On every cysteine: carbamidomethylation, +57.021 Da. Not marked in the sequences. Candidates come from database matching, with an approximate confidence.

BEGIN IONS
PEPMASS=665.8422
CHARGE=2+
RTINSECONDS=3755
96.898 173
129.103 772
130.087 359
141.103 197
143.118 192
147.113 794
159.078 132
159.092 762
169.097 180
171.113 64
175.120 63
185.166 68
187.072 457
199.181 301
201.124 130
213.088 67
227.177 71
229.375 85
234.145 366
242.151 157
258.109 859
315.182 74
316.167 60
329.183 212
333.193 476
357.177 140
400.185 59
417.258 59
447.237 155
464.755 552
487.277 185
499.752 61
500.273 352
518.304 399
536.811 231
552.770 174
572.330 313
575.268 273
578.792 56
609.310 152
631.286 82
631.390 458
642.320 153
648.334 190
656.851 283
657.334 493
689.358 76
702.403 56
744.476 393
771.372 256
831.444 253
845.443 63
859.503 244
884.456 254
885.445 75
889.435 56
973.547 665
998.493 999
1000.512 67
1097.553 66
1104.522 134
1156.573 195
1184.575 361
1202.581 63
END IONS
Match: IQERDELNWK
Certainty: very strong, 99%
Also possible: none
Modified residues: none
Formula: C58H91N17O19
Theoretical neutral mass: 1329.6677 Da
Protein: Alpha-2-macroglobulin receptor-associated protein (Lrpap1, P55302)
Position in protein: 88-97
Organism: Mus musculus
Measured neutral mass: 1329.670 Da
Stretches of unproven order: E3-D5
Peak labels:
y1: 147.11
y2: 333.19
y3: 447.24
y5: 689.36
y9++: 609.31
b2: 242.15
b5: 642.32
b6: 771.37
b7: 884.46
b8: 998.49
b8++: 499.75
b9: 1184.58
y1-H2O: 129.10
y1-NH3: 130.09
y2-H2O: 315.18
y2-NH3: 316.17
a9: 1156.57
precursor-NH3++: 657.33
int. ELN: 357.18
W immonium: 159.09

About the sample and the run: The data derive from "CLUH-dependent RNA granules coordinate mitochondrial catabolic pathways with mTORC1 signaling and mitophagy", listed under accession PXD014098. Material from Mus musculus was analysed. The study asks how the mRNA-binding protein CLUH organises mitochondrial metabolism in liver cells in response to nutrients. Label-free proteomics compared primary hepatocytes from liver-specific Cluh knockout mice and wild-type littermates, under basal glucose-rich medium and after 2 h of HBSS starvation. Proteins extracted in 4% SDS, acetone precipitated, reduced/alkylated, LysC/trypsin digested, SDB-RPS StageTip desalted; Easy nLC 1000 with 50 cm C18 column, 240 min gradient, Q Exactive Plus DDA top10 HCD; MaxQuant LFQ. The sample: material: primary hepatocytes; genotype: liver-specific Cluh knockout. Cleavage enzyme: trypsin. The fragments were produced by HCD.